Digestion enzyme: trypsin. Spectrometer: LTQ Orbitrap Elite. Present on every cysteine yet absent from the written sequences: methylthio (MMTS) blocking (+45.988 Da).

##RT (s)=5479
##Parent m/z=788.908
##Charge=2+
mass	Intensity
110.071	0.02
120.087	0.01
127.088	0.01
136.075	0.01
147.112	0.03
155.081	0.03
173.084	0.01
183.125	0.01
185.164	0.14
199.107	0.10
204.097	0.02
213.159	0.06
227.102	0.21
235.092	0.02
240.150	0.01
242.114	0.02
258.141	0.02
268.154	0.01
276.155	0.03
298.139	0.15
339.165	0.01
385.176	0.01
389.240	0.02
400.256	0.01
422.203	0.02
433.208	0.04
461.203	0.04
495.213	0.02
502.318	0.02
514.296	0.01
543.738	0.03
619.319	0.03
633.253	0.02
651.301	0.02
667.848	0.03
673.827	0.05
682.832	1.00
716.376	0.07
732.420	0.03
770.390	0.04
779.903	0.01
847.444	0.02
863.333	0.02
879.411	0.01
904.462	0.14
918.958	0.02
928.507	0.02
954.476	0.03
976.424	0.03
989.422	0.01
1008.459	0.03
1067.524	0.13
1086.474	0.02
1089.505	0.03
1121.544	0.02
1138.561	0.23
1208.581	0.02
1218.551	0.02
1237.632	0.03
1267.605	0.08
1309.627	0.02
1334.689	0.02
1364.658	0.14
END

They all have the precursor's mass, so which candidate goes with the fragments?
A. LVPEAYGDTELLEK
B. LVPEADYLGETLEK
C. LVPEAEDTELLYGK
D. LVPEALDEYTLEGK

Option A: LVPEAYGDTELLEK. Count of matched b and y ions: 13 for A, 10 for B, 7 for C and 7 for D.

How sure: 0.99
Fragment ions:
136.075	Y immonium
147.112	y(1)
185.164	a(2)
199.107	internal-PE-CO
213.159	b(2)
227.102	internal-PE
258.141	y(2)-H2O
276.155	y(2)
298.139	internal-PEA
389.240	y(3)
461.203	internal-PEAY
502.318	y(4)
633.253	internal-PEAYGD
673.827	y(12)-H2O²⁺
682.832	y(12)²⁺
732.420	y(6)
779.903	precursor-H2O²⁺
847.444	y(7)
904.462	y(8)
1067.524	y(9)
1121.544	y(10)-NH3
1138.561	y(10)
1267.605	y(11)
1364.658	y(12)